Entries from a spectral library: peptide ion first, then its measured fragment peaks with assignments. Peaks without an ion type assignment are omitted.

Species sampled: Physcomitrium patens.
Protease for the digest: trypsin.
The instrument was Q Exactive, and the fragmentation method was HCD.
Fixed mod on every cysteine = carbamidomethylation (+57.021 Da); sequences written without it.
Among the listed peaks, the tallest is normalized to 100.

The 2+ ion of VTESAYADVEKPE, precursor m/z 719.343
102.055 13 immonium E
136.076 24 immonium Y
173.128 51 a2
183.113 56 b2-H2O
187.107 6 internal-DV-CO
199.072 6 internal-ES-H2O
201.124 33 b2
203.102 9 internal-TE-CO
213.087 10 internal-TE-H2O
215.102 6 internal-DV
217.083 5 internal-ES
229.118 7 internal-VE
231.097 20 internal-TE
235.107 6 internal-AY
240.134 35 internal-EK-H2O
245.113 100 y2
258.145 21 internal-EK
270.108 8 internal-ESA-H2O
286.140 7 internal-ADV
288.117 6 internal-ESA
300.119 11 internal-TES-H2O
312.155 19 b3-H2O
318.128 8 internal-TES
322.140 8 internal-SAY
344.145 5 internal-DVE
350.135 16 internal-YAD
373.208 29 y3
393.176 5 internal-SAYA
399.188 4 b4-H2O
415.182 17 internal-ADVE
417.199 4 b4
449.203 7 internal-YADV
470.224 12 b5-H2O
502.248 12 y4
601.319 12 y5
716.347 16 y6
787.383 27 y7
950.453 26 y8
1021.480 12 y9
1108.522 17 y10
1237.558 15 y11
Conf.: 0.99

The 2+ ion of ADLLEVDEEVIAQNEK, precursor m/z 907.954
129.102 25 y1-H2O
147.113 37 y1
187.071 50 b2
300.155 100 b3
342.201 31 internal-DLL
390.197 38 y3
413.240 35 b4
514.283 64 a5
542.279 27 b5
589.294 54 y5
Conf.: 0.99

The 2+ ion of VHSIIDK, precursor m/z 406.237
110.072 72 immonium H
129.102 65 y1-H2O
130.086 30 y1-NH3
147.113 53 y1
173.128 18 internal-SI-CO
201.123 25 internal-SI
209.140 27 a2
225.099 12 internal-HS
237.135 69 b2
244.128 9 y2-H2O
262.139 43 y2
324.166 13 b3
347.698 25 y6-H2O++
356.703 100 y6++
375.223 24 y3
397.233 11 precursor-H2O++
419.237 10 b4-H2O
575.340 63 y5
712.403 10 y6
Conf.: 0.99

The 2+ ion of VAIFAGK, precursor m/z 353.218
120.081 100 immonium F
129.102 39 y1-H2O
130.086 14 y1-NH3
143.118 57 a2
147.113 31 y1
171.112 37 b2
204.134 31 y2
275.172 50 y3
422.237 34 y4
535.326 32 y5
606.362 29 y6
Conf.: 0.99

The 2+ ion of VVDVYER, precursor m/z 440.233
102.056 4 immonium E
112.087 3 immonium R-NH3
136.076 57 immonium Y
158.092 5 y1-NH3
171.149 91 a2
175.119 33 y1
187.108 5 internal-VD-CO
199.144 20 b2
215.102 6 internal-VD
287.136 2 y2-NH3
293.113 3 internal-YE
314.172 8 b3
450.198 7 y3-NH3
467.224 13 y3
566.294 30 y4
664.295 4 y5-NH3
681.322 100 y5
780.389 21 y6
Conf.: 0.99